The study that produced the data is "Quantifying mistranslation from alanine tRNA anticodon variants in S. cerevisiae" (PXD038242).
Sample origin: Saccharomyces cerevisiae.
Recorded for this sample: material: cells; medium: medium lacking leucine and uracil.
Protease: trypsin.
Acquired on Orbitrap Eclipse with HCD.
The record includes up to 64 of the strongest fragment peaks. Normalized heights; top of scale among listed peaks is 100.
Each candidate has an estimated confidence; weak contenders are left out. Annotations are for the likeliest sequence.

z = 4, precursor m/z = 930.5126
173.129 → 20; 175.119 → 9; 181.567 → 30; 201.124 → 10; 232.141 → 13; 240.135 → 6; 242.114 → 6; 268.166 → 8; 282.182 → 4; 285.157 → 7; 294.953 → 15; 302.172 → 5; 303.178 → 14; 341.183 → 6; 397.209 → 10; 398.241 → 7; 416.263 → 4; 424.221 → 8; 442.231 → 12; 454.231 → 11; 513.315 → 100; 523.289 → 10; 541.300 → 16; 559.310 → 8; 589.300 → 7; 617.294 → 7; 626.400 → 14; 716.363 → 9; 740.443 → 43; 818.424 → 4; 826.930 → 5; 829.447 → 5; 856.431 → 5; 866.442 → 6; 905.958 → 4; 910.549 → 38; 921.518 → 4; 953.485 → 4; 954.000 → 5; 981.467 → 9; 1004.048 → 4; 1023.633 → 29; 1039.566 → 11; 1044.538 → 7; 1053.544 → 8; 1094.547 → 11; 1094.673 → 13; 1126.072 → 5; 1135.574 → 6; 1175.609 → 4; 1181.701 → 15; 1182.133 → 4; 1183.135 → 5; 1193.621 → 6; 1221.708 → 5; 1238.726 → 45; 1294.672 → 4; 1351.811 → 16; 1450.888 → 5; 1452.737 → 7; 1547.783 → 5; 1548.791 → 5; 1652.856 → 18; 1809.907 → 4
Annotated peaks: 175.119: y1, 232.141: y2, 303.178: y3, 416.263: y4, 513.315: y5, 626.400: y6, 740.443: y7, 910.549: y8, 1023.633: y9, 1094.673: y10, 1181.701: y11, 1238.726: y12, 1351.811: y13, 1450.888: y14, 201.124: b2, 302.172: b3, 559.310: b6, 1652.856: b17, 826.930: b17^2, 1053.544: b22^2, 1221.708: y12-NH3, 341.183: b4-H2O, 442.231: b5-H2O, 541.300: b6-H2O, 1044.538: b22-H2O^2, 1126.072: b23-H2O^2, 1175.609: b24-H2O^2, 173.129: a2, 268.166: PVA internal, 282.182: PIA internal, 285.157: K(+42.01)N internal, 397.209: PVAE internal, 398.241: IK(+42.01)N internal, 454.231: PVAEG internal, 617.294: PVAEGY internal
Match: SLTGTVIDSGDGVTHVIPVAEGYVIGSAIK(+42.01)NIPIAGR
Est. probability: 0.99
Chemical formula: C165H272N44O53
Theoretical neutral mass: 3717.9941 Da
Error: +7.3 ppm
Bond coverage: 19 of 36
Observed mass: 3718.021 Da
Residues the ladder does not order: S1-L2, G4-V6, I7-I17, P18-G22